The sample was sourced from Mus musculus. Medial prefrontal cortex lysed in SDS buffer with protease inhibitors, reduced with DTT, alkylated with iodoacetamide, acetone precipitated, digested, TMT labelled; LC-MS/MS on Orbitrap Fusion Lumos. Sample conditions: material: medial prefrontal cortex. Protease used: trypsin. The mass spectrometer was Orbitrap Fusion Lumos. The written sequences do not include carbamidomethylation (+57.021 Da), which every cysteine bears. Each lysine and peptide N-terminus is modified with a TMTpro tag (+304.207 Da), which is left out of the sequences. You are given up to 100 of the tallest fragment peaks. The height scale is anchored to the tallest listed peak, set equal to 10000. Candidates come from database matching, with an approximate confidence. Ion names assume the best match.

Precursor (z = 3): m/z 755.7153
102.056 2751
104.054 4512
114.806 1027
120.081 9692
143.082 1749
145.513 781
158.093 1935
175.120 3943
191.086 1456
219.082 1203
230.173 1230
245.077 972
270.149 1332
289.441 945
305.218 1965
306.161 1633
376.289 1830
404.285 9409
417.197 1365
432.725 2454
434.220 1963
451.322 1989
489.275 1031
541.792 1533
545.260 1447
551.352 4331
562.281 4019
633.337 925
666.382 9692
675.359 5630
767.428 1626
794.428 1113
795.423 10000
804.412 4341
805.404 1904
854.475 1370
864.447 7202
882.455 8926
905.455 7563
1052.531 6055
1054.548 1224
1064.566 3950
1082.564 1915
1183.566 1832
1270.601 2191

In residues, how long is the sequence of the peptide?
16 residues long.

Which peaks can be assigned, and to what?
y1 +R (175.120) | y2 +M (306.161) | y3 +Q (434.220) | y4 +Q (562.281) | y5 +L (675.359) | y6 +E (804.412) | y7 +T (905.455) | y8 +F (1052.531) | y9 +M (1183.566) | y10 +S (1270.601) | b1 +V (404.285) | b2 +F (551.352) | b3 +D (666.382) | b4 +E (795.423) | b5 +S (882.455) | b7 +LS (1082.564) | y1-NH3 (158.093) | y3-NH3 (417.197) | b5-H2O (864.447) | b7-H2O (1064.566) | a1 (376.289) | a4 (767.428) | internal-SM-CO (191.086) | internal-SM (219.082) | internal-DE (245.077) | immonium E (102.056) | immonium M (104.054) | immonium F (120.081) | tag ion (305.218)

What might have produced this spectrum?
{"VFDESLSMFTELQQMR": 0.99}

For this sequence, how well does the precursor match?
The deviation from the calculated m/z of 755.7120 is +4.4 ppm.

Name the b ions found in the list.
b1, b2, b3, b4, b5 and b7.

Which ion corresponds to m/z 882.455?
m/z 882.455 is assigned as b5, that is, the first 5 residues (VFDES), charge 1+.

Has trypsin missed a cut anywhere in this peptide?
No.